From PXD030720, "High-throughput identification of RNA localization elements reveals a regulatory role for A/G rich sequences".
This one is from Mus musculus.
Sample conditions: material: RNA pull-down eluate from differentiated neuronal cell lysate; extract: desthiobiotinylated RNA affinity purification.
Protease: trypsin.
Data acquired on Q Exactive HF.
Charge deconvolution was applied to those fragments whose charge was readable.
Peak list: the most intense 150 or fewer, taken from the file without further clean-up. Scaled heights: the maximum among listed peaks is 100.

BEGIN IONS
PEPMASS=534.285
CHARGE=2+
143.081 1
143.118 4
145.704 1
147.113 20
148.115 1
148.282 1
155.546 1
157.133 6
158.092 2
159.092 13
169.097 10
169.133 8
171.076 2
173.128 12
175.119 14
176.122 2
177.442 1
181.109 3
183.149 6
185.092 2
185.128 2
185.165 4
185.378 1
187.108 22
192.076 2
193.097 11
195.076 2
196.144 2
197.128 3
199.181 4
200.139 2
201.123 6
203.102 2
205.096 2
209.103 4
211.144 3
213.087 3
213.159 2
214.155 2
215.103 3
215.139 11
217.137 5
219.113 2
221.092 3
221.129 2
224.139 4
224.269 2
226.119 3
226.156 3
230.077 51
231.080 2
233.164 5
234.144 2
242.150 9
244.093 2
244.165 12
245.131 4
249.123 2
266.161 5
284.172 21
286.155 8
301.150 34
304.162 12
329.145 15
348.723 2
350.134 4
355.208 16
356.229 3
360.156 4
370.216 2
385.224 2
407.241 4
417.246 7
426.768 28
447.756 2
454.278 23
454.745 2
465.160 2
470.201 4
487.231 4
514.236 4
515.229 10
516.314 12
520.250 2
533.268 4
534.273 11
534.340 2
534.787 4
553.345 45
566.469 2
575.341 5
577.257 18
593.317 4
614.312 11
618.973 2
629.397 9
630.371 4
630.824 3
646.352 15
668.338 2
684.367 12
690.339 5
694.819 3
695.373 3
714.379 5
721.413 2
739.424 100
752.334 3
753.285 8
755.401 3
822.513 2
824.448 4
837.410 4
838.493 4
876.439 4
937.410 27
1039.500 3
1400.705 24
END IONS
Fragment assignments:
147.113,y1
148.115,y1 M+1
159.092,Imm-W
230.077,b3
231.080,b3 M+1
266.161,y2-H2O
284.172,y2
301.150,a4
329.145,b4
355.208,y3
370.216,y6++
385.224,VWV internal
407.241,VVAH internal
454.278,y4
487.231,a5
515.229,b5
553.345,y5
739.424,y6
838.493,y7
First choice: GGDVWVVAHK (0.99)
Bond coverage: 7 of 9; Protein: GTP-binding protein 10 (Gtpbp10, Q8K013); Location: 42-51; Neutral mass: 1066.555 Da; Stretches of unproven order: G1-D3